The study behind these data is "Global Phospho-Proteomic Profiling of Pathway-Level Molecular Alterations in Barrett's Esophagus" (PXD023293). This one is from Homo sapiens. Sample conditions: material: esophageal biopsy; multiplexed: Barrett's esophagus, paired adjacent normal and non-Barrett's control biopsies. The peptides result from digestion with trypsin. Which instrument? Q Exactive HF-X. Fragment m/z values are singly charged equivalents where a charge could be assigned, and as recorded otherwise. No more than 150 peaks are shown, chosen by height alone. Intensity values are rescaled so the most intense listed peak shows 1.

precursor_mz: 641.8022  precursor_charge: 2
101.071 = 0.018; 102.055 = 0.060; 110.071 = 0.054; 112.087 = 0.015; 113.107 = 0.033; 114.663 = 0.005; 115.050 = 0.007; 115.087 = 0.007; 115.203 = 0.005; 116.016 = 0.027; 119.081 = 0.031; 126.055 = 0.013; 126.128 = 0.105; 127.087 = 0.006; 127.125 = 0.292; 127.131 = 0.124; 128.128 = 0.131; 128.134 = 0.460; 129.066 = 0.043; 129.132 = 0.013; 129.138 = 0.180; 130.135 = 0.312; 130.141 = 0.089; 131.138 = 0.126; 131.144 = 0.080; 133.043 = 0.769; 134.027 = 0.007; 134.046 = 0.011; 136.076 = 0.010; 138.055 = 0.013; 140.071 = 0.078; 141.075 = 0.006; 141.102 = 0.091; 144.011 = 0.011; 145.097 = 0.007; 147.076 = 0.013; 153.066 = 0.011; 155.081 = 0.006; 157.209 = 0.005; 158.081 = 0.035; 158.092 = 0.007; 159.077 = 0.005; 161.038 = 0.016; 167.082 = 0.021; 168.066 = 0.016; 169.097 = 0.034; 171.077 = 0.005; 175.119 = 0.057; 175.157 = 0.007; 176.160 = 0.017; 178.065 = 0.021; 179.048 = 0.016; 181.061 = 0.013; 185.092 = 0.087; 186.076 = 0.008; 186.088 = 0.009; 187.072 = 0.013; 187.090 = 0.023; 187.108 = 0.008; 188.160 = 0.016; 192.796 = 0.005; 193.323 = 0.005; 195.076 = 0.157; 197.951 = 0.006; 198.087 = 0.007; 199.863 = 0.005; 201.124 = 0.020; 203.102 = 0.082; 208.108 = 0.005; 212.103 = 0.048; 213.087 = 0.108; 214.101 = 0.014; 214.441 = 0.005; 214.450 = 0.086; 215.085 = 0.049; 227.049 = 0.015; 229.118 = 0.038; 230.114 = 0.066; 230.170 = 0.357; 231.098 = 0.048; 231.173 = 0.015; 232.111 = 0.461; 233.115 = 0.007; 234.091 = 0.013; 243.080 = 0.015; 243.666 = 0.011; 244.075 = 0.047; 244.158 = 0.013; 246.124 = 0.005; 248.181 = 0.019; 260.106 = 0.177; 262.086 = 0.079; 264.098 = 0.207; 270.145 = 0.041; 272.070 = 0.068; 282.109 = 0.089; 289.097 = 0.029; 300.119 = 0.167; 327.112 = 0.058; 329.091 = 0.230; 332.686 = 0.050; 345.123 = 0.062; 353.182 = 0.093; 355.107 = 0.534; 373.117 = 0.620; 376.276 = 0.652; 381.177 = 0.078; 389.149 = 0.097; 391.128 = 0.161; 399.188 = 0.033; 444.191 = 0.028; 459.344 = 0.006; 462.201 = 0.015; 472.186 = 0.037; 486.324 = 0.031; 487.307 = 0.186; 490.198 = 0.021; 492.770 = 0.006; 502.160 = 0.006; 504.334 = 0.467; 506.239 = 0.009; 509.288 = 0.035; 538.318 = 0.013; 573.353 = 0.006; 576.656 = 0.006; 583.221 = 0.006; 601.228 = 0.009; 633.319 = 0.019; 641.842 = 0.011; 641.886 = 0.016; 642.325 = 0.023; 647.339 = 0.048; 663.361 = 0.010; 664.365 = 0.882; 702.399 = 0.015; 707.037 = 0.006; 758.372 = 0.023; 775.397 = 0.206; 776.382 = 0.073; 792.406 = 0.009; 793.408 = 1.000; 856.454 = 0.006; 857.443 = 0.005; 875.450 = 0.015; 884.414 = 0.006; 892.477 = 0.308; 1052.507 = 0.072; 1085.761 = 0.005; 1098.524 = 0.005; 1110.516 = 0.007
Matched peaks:
376.276 → y1
504.334 → y2
664.365 → y3
793.408 → y4
892.477 → y5
1052.507 → y6
231.098 → b2
391.128 → b3
490.198 → b4
486.324 → y2-H2O
487.307 → y2-NH3
647.339 → y3-NH3
775.397 → y4-H2O
776.382 → y4-NH3
875.450 → y5-NH3
213.087 → b2-H2O
373.117 → b3-H2O
472.186 → b4-H2O
601.228 → b5-H2O
102.055 → a1
203.102 → a2
462.201 → a4
201.124 → int VE-CO
229.118 → int VE
232.111 → int C(cam)V-CO
234.091 → int TC(cam)-CO
244.075 → int TC(cam)-H2O
260.106 → int C(cam)V
262.086 → int TC(cam)
289.097 → int C(cam)Q
389.149 → int C(cam)VE
101.071 → imm. Q
133.043 → imm. C(cam)
230.170 → whole tag
126.128 → tag reporter
127.125 → tag reporter
127.131 → tag reporter
128.128 → tag reporter
128.134 → tag reporter
129.132 → tag reporter
129.138 → tag reporter
130.135 → tag reporter
130.141 → tag reporter
131.138 → tag reporter
131.144 → tag reporter
134.046 → imm. C(cam)+i
231.173 → whole tag+i
233.115 → int C(cam)V-CO+i
Leading candidate: ETC(cam)VEC(cam)QK(tmt)
Reliability: 99%
Competing matches: none
Calculated monoisotopic mass: 1281.5896 Da; Protein match: LIM domain and actin-binding protein 1 (LIMA1, Q9UHB6); Residues: 388-395; Precursor neutral mass: 1281.590 Da; Residues the ladder does not order: E1-T2